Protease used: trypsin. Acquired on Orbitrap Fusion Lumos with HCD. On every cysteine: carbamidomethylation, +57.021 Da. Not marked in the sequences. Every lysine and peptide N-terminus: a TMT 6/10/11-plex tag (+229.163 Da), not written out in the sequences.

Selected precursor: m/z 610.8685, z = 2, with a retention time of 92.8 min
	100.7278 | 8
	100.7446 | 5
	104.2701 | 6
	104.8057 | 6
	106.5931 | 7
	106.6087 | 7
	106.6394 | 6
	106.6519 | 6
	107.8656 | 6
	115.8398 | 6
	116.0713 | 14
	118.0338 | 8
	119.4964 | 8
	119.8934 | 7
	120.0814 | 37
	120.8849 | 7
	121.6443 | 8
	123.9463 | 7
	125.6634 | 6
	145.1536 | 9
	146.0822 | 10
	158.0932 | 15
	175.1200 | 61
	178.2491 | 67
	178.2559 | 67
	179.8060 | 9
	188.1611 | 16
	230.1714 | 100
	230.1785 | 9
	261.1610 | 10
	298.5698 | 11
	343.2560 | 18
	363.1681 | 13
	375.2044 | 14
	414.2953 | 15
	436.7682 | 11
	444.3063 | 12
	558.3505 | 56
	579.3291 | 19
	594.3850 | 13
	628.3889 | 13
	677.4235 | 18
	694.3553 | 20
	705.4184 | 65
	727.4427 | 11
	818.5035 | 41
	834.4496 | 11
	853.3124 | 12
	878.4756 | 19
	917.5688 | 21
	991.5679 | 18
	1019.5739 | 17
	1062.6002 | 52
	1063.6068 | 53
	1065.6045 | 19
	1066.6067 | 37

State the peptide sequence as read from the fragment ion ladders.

Charge 2+ and m/z 610.8685 put the neutral mass of the precursor at 1219.722 Da.

b ladder, starting at 1.007 for a proton, read from the N-terminus:
b1 343.2560: +342.2487 = L/I with the terminal +229.16
b2 444.3063: +101.0503 = T
b3 558.3505: +114.0442 = N
b4 705.4184: +147.0679 = F
b5 818.5035: +113.0851 = L/I
b6 917.5688: +99.0653 = V
MH+ minus water minus the last b ion: 285.15 = a gap that could be E + R, or V + W

Together the steps give LTNFLV{285.15}, with each open stretch written as its mass. Read L as L or I.

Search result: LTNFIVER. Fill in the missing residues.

ER accounts for the 285.15 gap (calc. 285.144).
Whole peptide: calculated 1219.713 Da, measured 1219.722.

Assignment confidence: confident, 99%
Peak identities: immonium F 120.0814 | y1-NH3 158.0932 | y1 175.1200 | cleaved tag 230.1714 | b1 343.2560 | TNF internal 363.1681 | NFI internal 375.2044 | b2 444.3063 | b3 558.3505 | a4 677.4235 | b4 705.4184 | b5 818.5035 | y7 878.4756 | b6 917.5688